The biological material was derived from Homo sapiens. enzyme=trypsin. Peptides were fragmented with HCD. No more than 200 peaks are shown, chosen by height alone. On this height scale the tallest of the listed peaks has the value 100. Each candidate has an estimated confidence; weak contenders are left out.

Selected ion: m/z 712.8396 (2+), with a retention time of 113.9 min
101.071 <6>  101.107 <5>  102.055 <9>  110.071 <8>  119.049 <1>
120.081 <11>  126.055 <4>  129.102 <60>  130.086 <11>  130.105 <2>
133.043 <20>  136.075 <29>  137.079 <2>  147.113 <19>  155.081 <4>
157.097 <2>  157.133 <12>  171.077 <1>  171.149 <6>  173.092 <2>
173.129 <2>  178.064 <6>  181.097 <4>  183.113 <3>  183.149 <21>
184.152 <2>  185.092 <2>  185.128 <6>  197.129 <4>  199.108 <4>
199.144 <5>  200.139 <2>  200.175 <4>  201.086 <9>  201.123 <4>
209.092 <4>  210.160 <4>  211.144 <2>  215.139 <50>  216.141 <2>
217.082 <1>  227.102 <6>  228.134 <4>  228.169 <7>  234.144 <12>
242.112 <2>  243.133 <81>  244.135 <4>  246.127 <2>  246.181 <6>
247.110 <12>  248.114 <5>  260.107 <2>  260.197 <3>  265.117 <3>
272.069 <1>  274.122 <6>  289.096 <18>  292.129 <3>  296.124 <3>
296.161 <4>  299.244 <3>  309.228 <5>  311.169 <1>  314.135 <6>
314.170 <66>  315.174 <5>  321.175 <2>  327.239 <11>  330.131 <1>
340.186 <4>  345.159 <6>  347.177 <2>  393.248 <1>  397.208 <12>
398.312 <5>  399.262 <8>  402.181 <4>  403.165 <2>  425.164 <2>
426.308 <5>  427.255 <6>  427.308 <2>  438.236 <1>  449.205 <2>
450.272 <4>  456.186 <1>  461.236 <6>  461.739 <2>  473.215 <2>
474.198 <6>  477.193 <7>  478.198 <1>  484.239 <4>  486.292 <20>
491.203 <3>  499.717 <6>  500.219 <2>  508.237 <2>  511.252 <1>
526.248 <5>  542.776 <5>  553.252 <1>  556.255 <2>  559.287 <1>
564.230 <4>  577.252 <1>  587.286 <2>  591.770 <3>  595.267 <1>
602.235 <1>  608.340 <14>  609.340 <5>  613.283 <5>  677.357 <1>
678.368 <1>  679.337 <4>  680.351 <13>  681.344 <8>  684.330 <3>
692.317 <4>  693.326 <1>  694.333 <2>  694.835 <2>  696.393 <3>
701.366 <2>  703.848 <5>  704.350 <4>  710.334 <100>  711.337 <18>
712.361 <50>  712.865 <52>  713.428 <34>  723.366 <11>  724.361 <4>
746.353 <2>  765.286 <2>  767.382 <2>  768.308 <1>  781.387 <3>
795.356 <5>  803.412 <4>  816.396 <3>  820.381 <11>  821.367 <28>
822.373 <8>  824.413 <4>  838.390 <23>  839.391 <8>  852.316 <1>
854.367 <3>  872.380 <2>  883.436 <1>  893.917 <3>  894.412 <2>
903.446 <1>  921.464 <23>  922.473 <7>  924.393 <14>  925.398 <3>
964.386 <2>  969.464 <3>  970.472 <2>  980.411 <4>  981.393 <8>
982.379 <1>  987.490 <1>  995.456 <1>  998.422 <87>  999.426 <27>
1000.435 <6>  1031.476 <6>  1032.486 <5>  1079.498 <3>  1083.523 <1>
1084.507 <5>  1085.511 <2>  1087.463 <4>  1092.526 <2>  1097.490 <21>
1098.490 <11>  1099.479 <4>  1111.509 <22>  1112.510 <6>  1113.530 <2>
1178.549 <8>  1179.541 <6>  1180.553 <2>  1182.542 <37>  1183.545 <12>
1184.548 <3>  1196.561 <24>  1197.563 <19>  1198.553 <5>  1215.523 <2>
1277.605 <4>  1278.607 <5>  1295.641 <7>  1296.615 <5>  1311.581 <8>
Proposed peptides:
1. LEALC[+57.0215]QPSEYSK, high
Modified residues: carbamidomethylation on C5
Calculated mass: 1423.6653 Da
Bond coverage: 11 of 11
Source protein: Nitric oxide synthase, inducible (NOS2, P35228)
Location: 859-870
Precursor neutral mass: 1423.665 Da
Residues whose order the peaks leave open: none
Fragment matches: 710.334 is y6; 998.422 is y8; 243.133 is b2; 314.170 is b3; 129.102 is y1-18; 215.139 is a2; 1182.542 is y10; 136.075 is Imm-Y; 821.367 is y7-17; 999.426 is y8 iso1; 838.390 is y7; 1111.509 is y9; 133.043 is Imm-C(cam); 147.113 is y1; 289.096 is internal C[+57.0215]Q; 711.337 is y6 iso1; 1183.545 is y10 iso1; 234.144 is y2; 157.133 is internal AL-28; 397.208 is y3; 820.381 is y7-18; 130.086 is y1-17; 102.055 is Imm-E; 201.086 is internal EA; 822.373 is y7-17 iso1; 399.262 is a4; 839.391 is y7 iso1; 981.393 is y8-17; 1311.581 is y11; 477.193 is internal PSEY; 185.128 is internal AL; 345.159 is internal ALC[+57.0215]; 499.717 is y8^2; 1000.435 is y8 iso2; 101.071 is Imm-Q; 1112.510 is y9 iso1; 474.198 is internal EALC[+57.0215]; 274.122 is internal LC[+57.0215]; 427.255 is b4; 314.135 is internal PSE; 526.248 is y4; 315.174 is b3 iso1; 101.107 is Imm-K; 613.283 is y5; 402.181 is internal LC[+57.0215]Q; 564.230 is internal PSEYS; 296.161 is b3-18; 244.135 is b2 iso1; 692.317 is y6-18; 980.411 is y8-18; 296.124 is internal PSE-18; 491.203 is y8-17^2; 591.770 is y10^2; 1184.548 is y10 iso2; 473.215 is internal ALC[+57.0215]Q; 185.092 is internal PS; 500.219 is y8^2 iso1; 587.286 is b5; 246.127 is internal LC[+57.0215]-28; 556.255 is y9^2; 216.141 is a2 iso1; 508.237 is y4-18; 173.092 is internal EA-28; 130.105 is y1-18 iso1; 137.079 is Imm-Y iso1; 157.097 is internal PS-28; 559.287 is a5; 478.198 is internal PSEY iso1; 693.326 is y6-18 iso1; 595.267 is y5-18; 217.082 is internal SE